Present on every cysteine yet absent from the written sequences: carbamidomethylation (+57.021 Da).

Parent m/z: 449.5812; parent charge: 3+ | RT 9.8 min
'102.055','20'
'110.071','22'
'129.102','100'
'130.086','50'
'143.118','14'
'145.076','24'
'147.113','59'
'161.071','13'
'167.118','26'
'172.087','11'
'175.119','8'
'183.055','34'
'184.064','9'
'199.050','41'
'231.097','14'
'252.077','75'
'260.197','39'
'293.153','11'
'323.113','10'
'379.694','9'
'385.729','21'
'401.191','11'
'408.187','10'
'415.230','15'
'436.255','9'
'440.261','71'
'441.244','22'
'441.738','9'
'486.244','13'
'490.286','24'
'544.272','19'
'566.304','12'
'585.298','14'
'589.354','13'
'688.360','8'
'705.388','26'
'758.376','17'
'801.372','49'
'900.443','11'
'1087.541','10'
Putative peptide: SKREQEVTELK
Certainty: 99%
Mods: none | Chemical formula: C56H99N17O21 | Theoretical neutral mass: 1345.7201 Da | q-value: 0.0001 | Protein: Myosin-14 (MYH14, Q7Z406) | Position in protein: 1187-1197 | Neutral mass: 1345.722 Da | Order taken from the database: S1-K2, R3-E6, T8-E9
Identified fragments: 147.113 -> y1; 260.197 -> y2; 490.286 -> y4; 589.354 -> y5; 566.304 -> y9^2+; 758.376 -> b6; 379.694 -> b6^2+; 1087.541 -> b9; 544.272 -> b9^2+; 129.102 -> y1-18; 130.086 -> y1-17; 102.055 -> E immonium

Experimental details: The sample comes from Homo sapiens. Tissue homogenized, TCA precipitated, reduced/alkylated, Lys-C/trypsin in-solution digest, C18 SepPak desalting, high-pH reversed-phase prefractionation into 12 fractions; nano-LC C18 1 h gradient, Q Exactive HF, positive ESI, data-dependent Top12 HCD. Conditions of this sample: material: right atrium biopsy; clinical group: mitral valve regurgitation; fraction: 6. Enzyme: trypsin. Fragmentation used: HCD.